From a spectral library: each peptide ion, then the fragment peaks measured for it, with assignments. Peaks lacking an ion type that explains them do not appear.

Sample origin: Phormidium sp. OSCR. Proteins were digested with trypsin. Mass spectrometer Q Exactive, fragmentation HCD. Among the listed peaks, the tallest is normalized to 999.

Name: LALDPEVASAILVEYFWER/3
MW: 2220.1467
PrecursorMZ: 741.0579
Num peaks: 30
157.133 300 a2
159.091 144 immonium W
171.112 117 int VA
175.118 568 y1
185.128 285 b2
185.163 208 int LV-CO
201.122 154 int LD-CO
213.159 121 int LV
227.101 193 int PE
227.174 120 int IL
229.117 218 int LD
304.160 167 y2
326.170 174 int LDP
397.206 130 int ALDP
413.238 185 b4
490.239 312 y3
637.304 434 y4
639.330 130 b6
738.393 155 b7
800.368 848 y5
809.432 145 b8
878.455 177 b9-H2O
896.467 183 b9
929.408 999 y6
949.494 173 b10-H2O
967.507 362 b10
1028.477 782 y7
1080.590 193 b11
1141.559 450 y8
1254.643 131 y9
Chance of being right: 0.99

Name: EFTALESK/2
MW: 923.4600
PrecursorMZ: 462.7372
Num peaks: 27
74.061 523 immonium T
84.045 240 immonium E-H2O
84.081 177 immonium K-NH3
86.097 219 immonium L/I
102.055 110 a1
120.081 454 immonium F
129.102 284 y1-H2O
130.086 122 y1-NH3
145.097 179 int TA-CO
147.113 230 y1
157.134 31 int AL-CO
173.092 164 int TA
185.129 37 int AL
215.137 26 int LE-CO
216.135 171 y2-H2O
234.145 999 y2
243.133 62 int LE
249.123 609 a2
259.108 208 b2-H2O
286.176 30 int TAL
345.176 471 y3-H2O
360.154 411 b3-H2O
363.187 329 y3
431.192 110 b4-H2O
476.271 655 y4
547.307 446 y5
648.352 211 y6
Chance of being right: 0.99